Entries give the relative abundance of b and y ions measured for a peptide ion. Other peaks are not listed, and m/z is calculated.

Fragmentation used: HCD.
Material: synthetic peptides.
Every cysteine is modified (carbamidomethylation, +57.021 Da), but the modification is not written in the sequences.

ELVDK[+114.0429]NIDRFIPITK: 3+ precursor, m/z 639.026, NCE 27
1) 147.113(8) (y1)
2) 243.134(26) (b2)
3) 248.160(14) (y2)
4) 342.202(2) (b3)
5) 437.779(5) (y7(2+))
6) 458.297(26) (y4)
7) 495.293(7) (y8(2+))
8) 551.835(7) (y9(2+))
9) 608.856(26) (y10(2+))
10) 729.925(33) (y11(2+))
11) 777.917(3) (b12(2+))
12) 787.438(100) (y12(2+))
13) 836.973(95) (y13(2+))
14) 893.515(3) (y14(2+))

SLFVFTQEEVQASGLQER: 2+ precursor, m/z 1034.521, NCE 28
1) 175.119(12) (y1)
2) 201.123(21) (b2)
3) 304.162(16) (y2)
4) 348.192(100) (b3)
5) 432.220(30) (y3)
6) 447.260(41) (b4)
7) 545.304(9) (y4)
8) 594.329(14) (b5)
9) 602.326(45) (y5)
10) 623.307(1) (y11(2+))
11) 689.358(60) (y6)
12) 695.376(9) (b6)
13) 760.395(63) (y7)
14) 811.394(4) (y14(2+))
15) 823.435(6) (b7)
16) 860.929(2) (y15(2+))
17) 888.453(77) (y8)
18) 934.463(10) (y16(2+))
19) 952.477(12) (b8)
20) 987.522(42) (y9)
21) 1081.520(10) (b9)
22) 1116.564(40) (y10)
23) 1180.589(9) (b10)
24) 1245.607(41) (y11)
25) 1308.647(2) (b11)
26) 1373.666(24) (y12)
27) 1379.684(5) (b12)
28) 1474.713(32) (y13)
29) 1621.782(19) (y14)

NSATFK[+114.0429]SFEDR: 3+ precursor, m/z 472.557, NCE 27
1) 175.119(12) (y1)
2) 202.082(19) (b2)
3) 273.119(7) (b3)
4) 283.632(6) (y4(2+))
5) 290.146(15) (y2)
6) 327.148(2) (y5(2+))
7) 374.167(4) (b4)
8) 419.188(38) (y3)
9) 448.217(20) (y6(2+))
10) 521.751(24) (y7(2+))
11) 566.257(36) (y4)
12) 572.275(19) (y8(2+))
13) 607.794(10) (y9(2+))
14) 651.310(9) (y10(2+))
15) 653.289(100) (y5)
16) 895.427(21) (y6)
17) 1042.495(7) (y7)

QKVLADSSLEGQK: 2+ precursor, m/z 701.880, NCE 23
1) 147.113(5) (y1)
2) 257.161(22) (b2)
3) 332.193(18) (y3)
4) 356.229(55) (b3)
5) 469.313(7) (b4)
6) 540.350(7) (b5)
7) 637.851(10) (y12(2+))
8) 655.377(8) (b6)
9) 748.384(36) (y7)
10) 863.411(55) (y8)
11) 934.448(73) (y9)
12) 1047.532(100) (y10)
13) 1146.600(95) (y11)